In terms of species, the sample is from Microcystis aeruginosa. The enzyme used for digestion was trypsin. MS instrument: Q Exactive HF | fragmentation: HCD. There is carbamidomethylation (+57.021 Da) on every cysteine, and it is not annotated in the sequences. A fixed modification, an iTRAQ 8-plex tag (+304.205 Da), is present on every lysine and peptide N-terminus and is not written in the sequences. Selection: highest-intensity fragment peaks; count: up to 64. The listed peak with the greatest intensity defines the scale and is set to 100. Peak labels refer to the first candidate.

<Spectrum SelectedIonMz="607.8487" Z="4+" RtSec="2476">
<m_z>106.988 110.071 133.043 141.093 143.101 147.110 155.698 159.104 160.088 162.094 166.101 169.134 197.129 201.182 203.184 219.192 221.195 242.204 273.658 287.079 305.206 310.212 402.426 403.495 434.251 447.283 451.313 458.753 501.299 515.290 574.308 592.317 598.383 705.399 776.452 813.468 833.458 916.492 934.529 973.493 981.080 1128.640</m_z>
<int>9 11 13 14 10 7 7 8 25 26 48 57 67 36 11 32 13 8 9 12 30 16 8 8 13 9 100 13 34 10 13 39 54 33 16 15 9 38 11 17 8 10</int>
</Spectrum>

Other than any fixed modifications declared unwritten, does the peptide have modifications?
The answer is no.

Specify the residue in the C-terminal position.
K, lysine.

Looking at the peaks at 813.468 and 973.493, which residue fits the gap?
The two peaks differ by 160.025; this matches cysteine (C) with carbamidomethylation, residue mass 160.031.

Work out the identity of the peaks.
mz,ion
451.313,y1 +K
598.383,y2 +F
813.468,y5 +GSA
973.493,y6 +C
434.251,b1 +E
592.317,b3 +GT
705.399,b4 +I
833.458,b6 +AG
574.308,b3-H2O
916.492,b7-H2O
1128.640,b9-H2O
310.212,IVP internal
133.043,imm C(cam)

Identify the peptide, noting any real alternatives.
EGTIAGTIVPVLCGSAFK
Match confidence: high

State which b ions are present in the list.
b1, b3, b4 and b6.

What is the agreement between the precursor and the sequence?
Theory gives m/z 607.8487; the error is then 0.0 ppm.

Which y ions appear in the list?
y1, y2, y5 and y6.